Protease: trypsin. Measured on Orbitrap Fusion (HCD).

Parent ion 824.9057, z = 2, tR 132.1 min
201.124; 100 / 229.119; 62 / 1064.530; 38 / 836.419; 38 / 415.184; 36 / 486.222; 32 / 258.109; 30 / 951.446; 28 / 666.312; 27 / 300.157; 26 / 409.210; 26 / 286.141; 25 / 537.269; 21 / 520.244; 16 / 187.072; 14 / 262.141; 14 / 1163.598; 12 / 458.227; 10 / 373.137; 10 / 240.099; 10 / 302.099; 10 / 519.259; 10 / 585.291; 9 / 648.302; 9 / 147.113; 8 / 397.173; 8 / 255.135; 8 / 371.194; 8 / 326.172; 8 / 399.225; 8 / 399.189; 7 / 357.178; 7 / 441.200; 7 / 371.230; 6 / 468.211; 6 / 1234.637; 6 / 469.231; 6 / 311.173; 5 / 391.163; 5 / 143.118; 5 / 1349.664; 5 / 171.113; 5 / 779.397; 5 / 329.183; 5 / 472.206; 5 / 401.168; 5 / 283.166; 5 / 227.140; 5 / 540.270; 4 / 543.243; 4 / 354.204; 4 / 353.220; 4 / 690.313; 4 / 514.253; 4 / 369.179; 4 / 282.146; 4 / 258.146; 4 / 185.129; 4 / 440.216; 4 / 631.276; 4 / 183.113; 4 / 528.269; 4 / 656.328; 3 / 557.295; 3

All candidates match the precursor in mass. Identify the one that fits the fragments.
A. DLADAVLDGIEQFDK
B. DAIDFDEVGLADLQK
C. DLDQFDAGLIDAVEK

A, that is, DLADAVLDGIEQFDK. b and y ions with a match: 17 for A, 6 for B and 3 for C.

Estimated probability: 99%
Ions assigned: 147.113 y1, 262.141 y2, 409.210 y3, 537.269 y4, 666.312 y5, 779.397 y6, 836.419 y7, 951.446 y8, 1064.530 y9, 1163.598 y10, 1234.637 y11, 1349.664 y12, 229.119 b2, 300.157 b3, 415.184 b4, 486.222 b5, 585.291 b6, 519.259 y4-H2O, 520.244 y4-NH3, 648.302 y5-H2O, 282.146 b3-H2O, 397.173 b4-H2O, 468.211 b5-H2O, 201.124 a2, 458.227 a5, 557.295 a6, 143.118 int. AV-CO, 171.113 int. AV, 185.129 int. LA, 187.072 int. AD, 240.099 int. EQ-H2O, 258.109 int. EQ, 286.141 int. DAV, 357.178 int. ADAV, 371.194 int. IEQ, 391.163 int. QFD, 399.225 int. DAVL